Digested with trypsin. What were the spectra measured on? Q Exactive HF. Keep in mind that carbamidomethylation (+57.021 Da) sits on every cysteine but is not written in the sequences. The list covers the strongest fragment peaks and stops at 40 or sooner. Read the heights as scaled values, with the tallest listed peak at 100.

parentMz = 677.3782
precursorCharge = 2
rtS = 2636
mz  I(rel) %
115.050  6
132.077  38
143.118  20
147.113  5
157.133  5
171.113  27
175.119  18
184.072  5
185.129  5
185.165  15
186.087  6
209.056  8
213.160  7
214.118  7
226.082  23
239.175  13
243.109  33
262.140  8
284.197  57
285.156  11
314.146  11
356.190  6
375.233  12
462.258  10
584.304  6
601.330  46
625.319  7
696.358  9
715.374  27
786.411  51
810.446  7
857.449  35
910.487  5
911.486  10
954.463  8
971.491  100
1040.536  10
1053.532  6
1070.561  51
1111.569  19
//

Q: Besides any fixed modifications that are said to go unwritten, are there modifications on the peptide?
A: No, none.

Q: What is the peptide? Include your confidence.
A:
  GLIVNAANPETVR	0.99

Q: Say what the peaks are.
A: 143.118 (a2) | 171.113 (b2) | 175.119 (y1) | 185.165 (internal IV-CO) | 186.087 (internal NA) | 213.160 (internal IV) | 214.118 (internal VN) | 284.197 (b3) | 285.156 (internal VNA) | 356.190 (internal VNAA) | 375.233 (y3) | 584.304 (y5-NH3) | 601.330 (y5) | 715.374 (y6) | 786.411 (y7) | 857.449 (y8) | 954.463 (y9-NH3) | 971.491 (y9) | 1053.532 (y10-NH3) | 1070.561 (y10)
Likely also present: NQAETLAYSIDK (2+), giving 147.113 (y1) | 243.109 (b2) | 262.140 (y2) | 314.146 (b3) | 462.258 (y4) | 625.319 (y5) | 696.358 (y6) | 910.487 (y8)